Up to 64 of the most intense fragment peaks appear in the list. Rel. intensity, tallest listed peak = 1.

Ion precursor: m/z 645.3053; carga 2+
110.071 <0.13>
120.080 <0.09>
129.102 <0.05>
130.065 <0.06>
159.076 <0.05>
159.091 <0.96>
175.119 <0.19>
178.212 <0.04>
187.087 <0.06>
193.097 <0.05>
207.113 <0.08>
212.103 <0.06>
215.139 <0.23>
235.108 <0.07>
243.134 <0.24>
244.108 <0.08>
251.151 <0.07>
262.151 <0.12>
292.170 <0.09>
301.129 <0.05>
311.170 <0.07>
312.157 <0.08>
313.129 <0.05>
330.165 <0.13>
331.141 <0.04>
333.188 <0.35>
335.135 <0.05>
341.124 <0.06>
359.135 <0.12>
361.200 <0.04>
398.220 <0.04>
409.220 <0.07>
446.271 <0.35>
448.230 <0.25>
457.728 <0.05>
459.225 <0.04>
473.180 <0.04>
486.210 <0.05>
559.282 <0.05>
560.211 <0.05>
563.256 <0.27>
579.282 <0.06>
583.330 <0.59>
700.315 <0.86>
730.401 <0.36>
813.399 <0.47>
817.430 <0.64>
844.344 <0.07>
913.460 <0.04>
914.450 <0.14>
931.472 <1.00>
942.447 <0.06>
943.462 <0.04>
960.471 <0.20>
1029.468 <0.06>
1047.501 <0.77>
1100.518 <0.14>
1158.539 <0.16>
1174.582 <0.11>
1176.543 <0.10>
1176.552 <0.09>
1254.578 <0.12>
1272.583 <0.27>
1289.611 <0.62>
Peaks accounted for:
| m/z | ion |
|---|---|
| 931.472 | y8 |
| 159.091 | imm W |
| 817.430 | y7 |
| 1289.611 | parent |
| 583.330 | y5 |
| 730.401 | y6 |
| 333.188 | y3 |
| 446.271 | y4 |
| 175.119 | y1 |
| 1100.518 | y9-NH3 |
| 914.450 | y8-NH3 |
| 110.071 | imm H |
| 262.151 | y2 |
| 359.135 | b3 |
| 1174.582 | y10 |
| 292.170 | y5 2+ |
| 120.080 | imm F |
| 207.113 | int(SF-CO) |
| 244.108 | int(GW) |
| 844.344 | b7 |
| 251.151 | int(HI) |
| 409.220 | y7 2+ |
| 235.108 | int(SF) |
| 341.124 | b3-H2O |
| 579.282 | y10-NH3 2+ |
| 560.211 | b5 |
| 457.728 | y8-NH3 2+ |
| 159.076 | int(AS) |
| 486.210 | int(NSFH) |
| 301.129 | int(WN) |
| 559.282 | y9 2+ |
| 913.460 | y8-H2O |
| 331.141 | a3 |
| 473.180 | b4 |
| 398.220 | int(FHI) |
Possible peptides:
1. DGWNSFHIASR | 99%
Mods: none
Formula: C57H80N18O17
Explained intensity: 58%
Backbone bonds with an ion: 10 of 10
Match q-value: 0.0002
Order not fixed by the main ion series: none

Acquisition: The study provides deep proteomes of cell line models used in SARS-CoV-2 research (Calu-3, Caco-2, ACE2-transfected A549, Vero E6) and follows proteome changes upon SARS-CoV-2 infection of Vero E6 cells. It also builds spectral libraries for DIA and PRM assays of viral proteins. Sample details: material: cells. Digestion was done with trypsin. The peptides were measured on Orbitrap Fusion Lumos.